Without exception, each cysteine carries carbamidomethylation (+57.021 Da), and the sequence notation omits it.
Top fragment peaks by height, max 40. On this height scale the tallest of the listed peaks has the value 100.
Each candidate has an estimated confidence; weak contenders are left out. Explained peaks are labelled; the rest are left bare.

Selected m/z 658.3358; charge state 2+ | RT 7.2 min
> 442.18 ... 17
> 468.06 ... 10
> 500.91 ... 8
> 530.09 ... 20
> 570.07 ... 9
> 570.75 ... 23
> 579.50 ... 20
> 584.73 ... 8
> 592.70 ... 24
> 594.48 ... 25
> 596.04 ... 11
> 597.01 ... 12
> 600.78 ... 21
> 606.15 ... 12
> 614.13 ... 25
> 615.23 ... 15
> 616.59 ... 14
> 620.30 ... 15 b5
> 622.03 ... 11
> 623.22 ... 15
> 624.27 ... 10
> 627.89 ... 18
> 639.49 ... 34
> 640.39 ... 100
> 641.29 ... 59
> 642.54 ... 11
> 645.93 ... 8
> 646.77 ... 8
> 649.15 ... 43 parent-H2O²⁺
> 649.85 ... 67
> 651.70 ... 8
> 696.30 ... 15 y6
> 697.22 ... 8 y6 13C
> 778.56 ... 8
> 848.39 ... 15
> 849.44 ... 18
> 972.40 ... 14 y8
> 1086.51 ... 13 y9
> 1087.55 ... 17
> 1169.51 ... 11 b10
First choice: TKNFESGKNYK (prob. 90%)
PTMs: none; Error: +0.2 ppm; Intensity explained: 15%; Cleavages seen: 4 of 10; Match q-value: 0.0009; Source protein: Synaptosomal-associated protein 23 (Snap23, O09044); Protein positions: 90-100; Residues whose order the peaks leave open: T1-K2, F4-E5, S6-Y10

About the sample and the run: Material from Mus musculus was analysed. Sample details: material: pulmonary artery smooth muscle cells; treatment: hypoxia. The proteins had been digested by trypsin. The experiment used Orbitrap Fusion ETD as its mass spectrometer. Low-resolution MS/MS; allow 0.5 m/z on fragment masses.